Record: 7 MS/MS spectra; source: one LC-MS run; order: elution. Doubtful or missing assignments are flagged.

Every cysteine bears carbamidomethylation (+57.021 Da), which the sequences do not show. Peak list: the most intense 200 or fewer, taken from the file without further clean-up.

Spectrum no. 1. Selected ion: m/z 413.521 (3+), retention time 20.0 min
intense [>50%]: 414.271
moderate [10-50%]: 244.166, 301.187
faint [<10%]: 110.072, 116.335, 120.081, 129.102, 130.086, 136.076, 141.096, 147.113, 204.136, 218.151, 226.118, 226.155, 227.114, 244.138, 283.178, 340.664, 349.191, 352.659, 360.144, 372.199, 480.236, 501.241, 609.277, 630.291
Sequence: SRQEEEMMAK
Chance of being right: 0.99
Other candidates: none
Chemical formula: C48H83N15O19S2
Peptide ends: one end was not made by the enzyme
Residues whose order the peaks leave open: S1-R2
Fragment matches: [(147.113, "y1 +K"), (218.151, "y2 +A"), (349.191, "y3 +M"), (480.236, "y4 +M"), (609.277, "y5 +E"), (244.138, "b2 +SR"), (372.199, "b3 +Q"), (501.241, "b4 +E"), (630.291, "b5 +E"), (129.102, "y1-H2O"), (130.086, "y1-NH3"), (227.114, "b2-NH3")]

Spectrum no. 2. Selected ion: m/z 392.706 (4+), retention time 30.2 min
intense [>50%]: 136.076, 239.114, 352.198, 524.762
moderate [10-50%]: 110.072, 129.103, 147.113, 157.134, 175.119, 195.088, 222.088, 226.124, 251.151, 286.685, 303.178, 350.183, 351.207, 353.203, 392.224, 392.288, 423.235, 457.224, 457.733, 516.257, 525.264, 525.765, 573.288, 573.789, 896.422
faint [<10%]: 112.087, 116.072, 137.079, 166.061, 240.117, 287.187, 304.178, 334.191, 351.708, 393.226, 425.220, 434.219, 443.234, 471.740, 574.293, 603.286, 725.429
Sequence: THLAPYS(-18.01)DELRQR
Chance of being right: 0.50
Other candidates: THLAPYSD(-18.01)ELRQR (prob. 0.35)
These differ only in where the modification sits.
Fragment matches for the first candidate: [(175.119, "y1 +R"), (303.178, "y2 +Q"), (286.685, "y4(2+) +LR"), (351.207, "y5(2+) +E"), (443.234, "y7(2+) +S(-18.01)D"), (524.762, "y8(2+) +Y"), (573.288, "y9(2+) +P"), (239.114, "b2 +TH"), (352.198, "b3 +L"), (423.235, "b4 +A"), (334.191, "b3-H2O"), (251.151, "int. HL"), (110.072, "immonium H"), (112.087, "immonium R-NH3"), (136.076, "immonium Y"), (137.079, "immonium Y isotope"), (240.117, "b2 isotope"), (287.187, "y4(2+) isotope"), (351.708, "y5(2+) isotope"), (353.203, "b3 isotope"), (525.264, "y8(2+) isotope"), (525.765, "y8(2+) 2nd isotope"), (573.789, "y9(2+) isotope"), (574.293, "y9(2+) 2nd isotope")]

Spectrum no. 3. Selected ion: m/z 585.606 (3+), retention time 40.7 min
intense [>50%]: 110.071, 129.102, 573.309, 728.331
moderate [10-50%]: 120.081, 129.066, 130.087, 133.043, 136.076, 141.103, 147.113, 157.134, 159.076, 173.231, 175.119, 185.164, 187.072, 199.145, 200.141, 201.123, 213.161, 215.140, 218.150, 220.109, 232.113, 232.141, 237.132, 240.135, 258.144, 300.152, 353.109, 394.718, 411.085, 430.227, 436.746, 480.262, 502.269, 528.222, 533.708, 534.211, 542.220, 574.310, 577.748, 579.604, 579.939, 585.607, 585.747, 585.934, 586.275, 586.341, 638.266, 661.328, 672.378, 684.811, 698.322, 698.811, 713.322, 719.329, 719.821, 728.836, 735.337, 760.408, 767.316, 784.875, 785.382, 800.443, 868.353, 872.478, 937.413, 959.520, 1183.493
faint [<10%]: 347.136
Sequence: DALSSVQESQVAQQAR and a calcium ion in place of two protons (+37.947 Da), position not fixed by the fragments
Chance of being right: 0.90
Other candidates: none
Fragment matches: [(175.119, "y1 +R"), (502.269, "y4 +QQA"), (573.309, "y5 +A"), (672.378, "y6 +V"), (800.443, "y7 +Q"), (684.811, "y12(2+)"), (728.331, "y13(2+) +S"), (784.875, "y14(2+) +L"), (187.072, "b2 +DA"), (300.152, "b3 +L"), (868.353, "b8"), (719.329, "y13-H2O(2+)"), (719.821, "y13-NH3(2+)"), (159.076, "a2"), (579.604, "precursor-H2O(3+)"), (585.607, "precursor(3+)"), (574.310, "y5 isotope"), (579.939, "precursor-H2O(3+) isotope"), (728.836, "y13(2+) isotope"), (785.382, "y14(2+) isotope")]

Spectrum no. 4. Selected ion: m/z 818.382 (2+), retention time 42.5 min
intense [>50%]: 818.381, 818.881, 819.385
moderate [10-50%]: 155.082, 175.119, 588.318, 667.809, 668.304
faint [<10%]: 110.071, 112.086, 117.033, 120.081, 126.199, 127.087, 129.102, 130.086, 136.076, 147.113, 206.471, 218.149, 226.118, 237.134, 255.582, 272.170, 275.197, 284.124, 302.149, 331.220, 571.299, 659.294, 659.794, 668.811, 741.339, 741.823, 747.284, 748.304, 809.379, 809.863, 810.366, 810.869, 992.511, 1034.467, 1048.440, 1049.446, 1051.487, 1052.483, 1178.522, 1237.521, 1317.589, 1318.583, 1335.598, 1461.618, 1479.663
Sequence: PGFPGEYANDQERR
Chance of being right: 0.85
Other candidates: none
Chemical formula: C70H102N22O24
Peptide ends: one end was not made by the enzyme
Residues whose order the peaks leave open: P1-G2, P4-E6, Y7-D10, Q11-E12
Fragment matches: [(175.119, "y1 +R"), (331.220, "y2 +R"), (588.318, "y4 +QE"), (1051.487, "y8"), (667.809, "y11(2+) +PGE"), (741.339, "y12(2+) +F"), (155.082, "b2 +PG"), (302.149, "b3 +F"), (1048.440, "b10"), (1461.618, "b13 +QER"), (571.299, "y4-NH3"), (1034.467, "y8-NH3"), (1317.589, "y11-NH3"), (659.294, "y11-NH3(2+)"), (127.087, "a2"), (809.379, "precursor-H2O(2+)"), (809.863, "precursor-NH3(2+)"), (818.381, "precursor(2+)"), (284.124, "int. PGE"), (112.086, "immonium R-NH3"), (120.081, "immonium F"), (136.076, "immonium Y"), (659.794, "y11-NH3(2+) isotope"), (668.304, "y11(2+) isotope"), (668.811, "y11(2+) 2nd isotope"), (810.366, "precursor-NH3(2+) isotope"), (810.869, "precursor-NH3(2+) 2nd isotope"), (818.881, "precursor(2+) isotope"), (819.385, "precursor(2+) 2nd isotope"), (1049.446, "b10 isotope"), (1052.483, "y8 isotope"), (1318.583, "y11-NH3 isotope")]

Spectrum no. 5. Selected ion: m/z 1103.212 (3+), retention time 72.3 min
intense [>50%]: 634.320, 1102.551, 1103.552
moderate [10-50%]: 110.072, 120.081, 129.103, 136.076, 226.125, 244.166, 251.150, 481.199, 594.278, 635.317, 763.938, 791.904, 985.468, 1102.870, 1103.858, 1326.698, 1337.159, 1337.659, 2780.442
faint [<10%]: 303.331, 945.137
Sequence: HLDDLKGTFAQLSELHCDKLHVDPENFK as its M+1 isotope
Chance of being right: 0.60
Other candidates: none
Fragment matches: [(634.320, "y5"), (985.468, "y8 +HVD"), (251.150, "b2 +HL"), (481.199, "b4 +DD"), (594.278, "b5 +L"), (1337.159, "b23(2+)"), (129.103, "y1-H2O"), (1102.870, "precursor(3+)"), (110.072, "immonium H"), (120.081, "immonium F"), (1337.659, "b23(2+) isotope")]

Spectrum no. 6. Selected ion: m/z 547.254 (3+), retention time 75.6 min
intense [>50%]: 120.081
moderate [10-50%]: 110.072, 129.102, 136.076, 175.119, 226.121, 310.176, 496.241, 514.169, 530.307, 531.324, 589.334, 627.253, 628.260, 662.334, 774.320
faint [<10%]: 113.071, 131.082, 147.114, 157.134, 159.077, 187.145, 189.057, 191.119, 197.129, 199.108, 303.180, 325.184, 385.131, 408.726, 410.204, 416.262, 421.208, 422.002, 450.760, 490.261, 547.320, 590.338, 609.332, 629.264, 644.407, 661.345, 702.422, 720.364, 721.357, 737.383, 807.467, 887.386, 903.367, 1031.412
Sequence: QNCELFE(-18.01)QLGEYK
Chance of being right: 0.55
Other candidates: QNCE(-18.01)LFEQLGEYK (prob. 0.30)
These differ only in where the modification sits.
Fragment matches for the first candidate: [(147.114, "y1 +K"), (310.176, "y2 +Y"), (496.241, "y4 +GE"), (609.332, "y5 +L"), (737.383, "y6 +Q"), (903.367, "b7"), (1031.412, "b8 +Q"), (129.102, "y1-H2O"), (421.208, "y3-H2O"), (720.364, "y6-NH3"), (385.131, "b3-H2O"), (514.169, "b4-H2O"), (627.253, "b5-H2O"), (774.320, "b6-H2O"), (410.204, "int. E(-18.01)QLG"), (120.081, "immonium F"), (136.076, "immonium Y"), (628.260, "b5-H2O isotope"), (629.264, "b5-H2O 2nd isotope")]

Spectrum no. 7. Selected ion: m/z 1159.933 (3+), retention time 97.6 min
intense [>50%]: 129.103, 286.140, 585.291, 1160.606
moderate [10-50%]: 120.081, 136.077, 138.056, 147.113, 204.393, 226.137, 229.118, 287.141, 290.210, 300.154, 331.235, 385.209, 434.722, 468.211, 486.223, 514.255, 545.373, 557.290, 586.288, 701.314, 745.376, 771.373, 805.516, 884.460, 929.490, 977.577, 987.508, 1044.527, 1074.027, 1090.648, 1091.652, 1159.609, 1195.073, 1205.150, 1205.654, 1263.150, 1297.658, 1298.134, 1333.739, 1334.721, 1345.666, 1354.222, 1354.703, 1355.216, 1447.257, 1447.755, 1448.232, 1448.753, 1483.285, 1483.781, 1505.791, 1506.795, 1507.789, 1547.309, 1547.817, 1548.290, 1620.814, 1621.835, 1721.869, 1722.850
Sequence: ADVVEAWIADKETSLKTNGN(+0.98)GADLGDFLTLLAK as its M+1 isotope
Chance of being right: 0.85
Other candidates: ADVVEAWIADKETSLKTN(+0.98)GNGADLGDFLTLLAK as its M+1 isotope (prob. 0.05)
Chemical formula: C154H246N38O53
Residues whose order the peaks leave open: A1-V3, A9-T17, G21-D23, G25-D26, F27-L28, T29-L30, L31-A32
Fragment matches for the first candidate: [(147.113, "y1 +K"), (331.235, "y3 +LA"), (545.373, "y5 +TL"), (805.516, "y7 +FL"), (977.577, "y9 +GD"), (1090.648, "y10 +L"), (1333.739, "y13 +GAD"), (1448.753, "y14 +N(+0.98)"), (1505.791, "y15 +G"), (286.140, "b3 +ADV"), (385.209, "b4 +V"), (514.255, "b5 +E"), (585.291, "b6 +A"), (771.373, "b7 +W"), (884.460, "b8 +I"), (929.490, "b17(2+)"), (129.103, "y1-H2O"), (1159.609, "precursor(3+)"), (229.118, "int. VE"), (300.154, "int. VEA"), (120.081, "immonium F"), (287.141, "b3 isotope"), (1091.652, "y10 isotope"), (1506.795, "y15 isotope"), (1507.789, "y15 2nd isotope")]

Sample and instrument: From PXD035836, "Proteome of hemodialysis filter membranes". The sample originates from Homo sapiens. Sample details: material: hemodialysis membrane eluate; clinical group: end stage renal disease; treatment: hemodialysis; extract: chaotropic buffer elution; time: day 5; method: Orbitrap Exploris 480 with FAIMS. Protease for the digest: trypsin. Fragmentation: HCD.